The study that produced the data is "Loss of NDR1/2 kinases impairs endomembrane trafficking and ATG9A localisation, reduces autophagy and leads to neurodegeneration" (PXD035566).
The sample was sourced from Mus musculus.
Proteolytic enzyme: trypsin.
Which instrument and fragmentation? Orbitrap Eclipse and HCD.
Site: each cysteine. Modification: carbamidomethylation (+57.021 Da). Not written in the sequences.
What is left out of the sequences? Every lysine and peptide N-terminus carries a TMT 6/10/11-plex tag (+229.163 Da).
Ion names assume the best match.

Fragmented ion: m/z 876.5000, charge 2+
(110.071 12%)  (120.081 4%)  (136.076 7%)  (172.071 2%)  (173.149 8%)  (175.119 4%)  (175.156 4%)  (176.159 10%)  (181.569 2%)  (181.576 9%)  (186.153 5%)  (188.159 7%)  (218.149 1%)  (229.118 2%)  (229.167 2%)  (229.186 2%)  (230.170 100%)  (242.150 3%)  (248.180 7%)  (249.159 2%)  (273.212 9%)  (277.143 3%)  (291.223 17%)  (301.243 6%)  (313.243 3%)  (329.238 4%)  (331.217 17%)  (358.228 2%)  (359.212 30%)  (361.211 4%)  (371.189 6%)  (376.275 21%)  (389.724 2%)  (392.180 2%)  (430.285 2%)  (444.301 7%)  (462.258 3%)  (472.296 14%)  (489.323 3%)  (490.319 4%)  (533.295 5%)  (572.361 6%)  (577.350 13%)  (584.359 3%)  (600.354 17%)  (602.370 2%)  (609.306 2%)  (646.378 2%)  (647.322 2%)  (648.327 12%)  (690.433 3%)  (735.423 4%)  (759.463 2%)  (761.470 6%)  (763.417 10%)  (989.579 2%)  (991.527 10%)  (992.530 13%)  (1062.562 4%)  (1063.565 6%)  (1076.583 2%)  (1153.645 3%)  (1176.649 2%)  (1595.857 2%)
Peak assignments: 376.275 y1, 490.319 y2, 577.350 y3, 690.433 y4, 761.470 y5, 989.579 y7, 359.212 b1, 472.296 b2, 600.354 b3, 763.417 b4, 991.527 b6, 1062.562 b7, 331.217 a1, 444.301 a2, 572.361 a3, 735.423 a4, 392.180 int YID, 136.076 imm(Y), 230.170 intact tag
Candidate sequences:
  ELQYIDAISNK, probability 99%
PTMs: only the fixed ones | Precursor mass error: -0.9 ppm | Intensity explained: 57% | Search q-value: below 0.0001 | Residues whose order the peaks leave open: I5-D6